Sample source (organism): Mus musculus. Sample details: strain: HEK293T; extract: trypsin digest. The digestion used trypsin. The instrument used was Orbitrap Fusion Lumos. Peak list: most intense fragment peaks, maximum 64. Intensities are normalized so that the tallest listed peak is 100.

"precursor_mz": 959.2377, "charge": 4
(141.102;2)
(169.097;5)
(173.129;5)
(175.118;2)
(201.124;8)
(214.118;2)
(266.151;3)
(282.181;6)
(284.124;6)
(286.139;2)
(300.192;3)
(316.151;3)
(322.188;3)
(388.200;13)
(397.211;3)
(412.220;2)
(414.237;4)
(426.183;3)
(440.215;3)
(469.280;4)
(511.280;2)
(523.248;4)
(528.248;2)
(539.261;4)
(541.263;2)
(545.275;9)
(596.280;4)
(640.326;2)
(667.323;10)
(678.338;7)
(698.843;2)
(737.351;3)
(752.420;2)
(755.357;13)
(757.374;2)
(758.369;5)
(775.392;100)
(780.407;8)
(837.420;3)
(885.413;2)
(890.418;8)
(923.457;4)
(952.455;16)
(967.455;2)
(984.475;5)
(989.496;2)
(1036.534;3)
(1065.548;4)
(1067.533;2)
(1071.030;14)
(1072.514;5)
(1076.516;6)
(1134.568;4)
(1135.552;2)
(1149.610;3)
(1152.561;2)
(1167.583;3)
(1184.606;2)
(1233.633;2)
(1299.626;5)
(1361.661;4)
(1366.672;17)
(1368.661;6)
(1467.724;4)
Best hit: SLVNMPADGVTVDPALLPPAC[+57.0215]LGALGDLSVDPPMQFR
Estimated confidence: 99%
PTMs: carbamidomethylation on C21; Chemical formula: C169H273N43O52S3; Theoretical neutral mass: 3832.9202 Da; Mass error: +0.4 ppm; Share of listed intensity explained: 67%; Bond coverage: 18 of 36; Source protein: Lipopolysaccharide-responsive and beige-like anchor protein (Lrba, Q9ESE1); Position in protein: 1687-1723; Protein's organism: Mus musculus
Identified fragments:
internal PA-CO: 141.102
internal PA: 169.097
a2: 173.129
y1: 175.118
b2: 201.124
internal VN: 214.118
internal PPA: 266.151
b3-H2O: 282.181
internal PAD: 284.124
internal LGD: 286.139
b3: 300.192
internal TVD: 316.151
y2: 322.188
y6(2+): 388.200
b4-NH3: 397.211
b4: 414.237
internal PPAC[+57.0215]: 426.183
internal PADGV: 440.215
b5-NH3: 528.248
internal PPAC[+57.0215]L: 539.261
internal PADGVT: 541.263
b5: 545.275
y5: 678.338
y6-NH3: 758.369
y6: 775.392
b9: 885.413
y7: 890.418
b10-NH3: 967.455
b10: 984.475
y8: 989.496
y20(2+): 1071.030
y9: 1076.516
b12-NH3: 1167.583
b12: 1184.606
b13: 1299.626
y12: 1361.661
b15: 1467.724